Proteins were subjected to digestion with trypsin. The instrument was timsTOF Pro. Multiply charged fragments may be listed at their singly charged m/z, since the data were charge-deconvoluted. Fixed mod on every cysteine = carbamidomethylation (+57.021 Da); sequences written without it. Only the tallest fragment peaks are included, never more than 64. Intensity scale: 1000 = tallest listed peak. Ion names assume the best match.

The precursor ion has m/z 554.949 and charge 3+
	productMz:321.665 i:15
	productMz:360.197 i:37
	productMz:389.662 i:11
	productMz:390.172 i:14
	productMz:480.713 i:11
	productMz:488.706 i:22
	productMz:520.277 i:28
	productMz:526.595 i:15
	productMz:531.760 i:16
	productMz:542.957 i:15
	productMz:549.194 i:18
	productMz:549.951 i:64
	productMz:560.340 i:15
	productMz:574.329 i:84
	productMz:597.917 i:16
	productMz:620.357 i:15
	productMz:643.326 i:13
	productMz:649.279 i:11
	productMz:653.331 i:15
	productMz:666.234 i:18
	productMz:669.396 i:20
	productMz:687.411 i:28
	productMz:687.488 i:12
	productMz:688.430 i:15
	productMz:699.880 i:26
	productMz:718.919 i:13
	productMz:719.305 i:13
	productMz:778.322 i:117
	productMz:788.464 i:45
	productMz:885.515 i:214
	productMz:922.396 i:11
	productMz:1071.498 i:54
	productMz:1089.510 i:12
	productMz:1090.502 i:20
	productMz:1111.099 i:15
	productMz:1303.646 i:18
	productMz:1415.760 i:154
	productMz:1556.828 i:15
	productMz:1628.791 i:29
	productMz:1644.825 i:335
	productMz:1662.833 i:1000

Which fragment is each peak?
360.197 [y3]; 574.329 [y4]; 687.411 [y5]; 788.464 [y6]; 885.515 [y7]; 1415.760 [y11]; 649.279 [b5]; 778.322 [b6]; 389.662 [b6^2]; 488.706 [b8^2]; 1089.510 [b9]; 1303.646 [b10]; 699.880 [y11-NH3^2]; 1071.498 [b9-H2O]; 643.326 [b10-H2O^2]; 1662.833 [prec]

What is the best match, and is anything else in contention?
SCCKLEPTLK(hib)NAR (probable)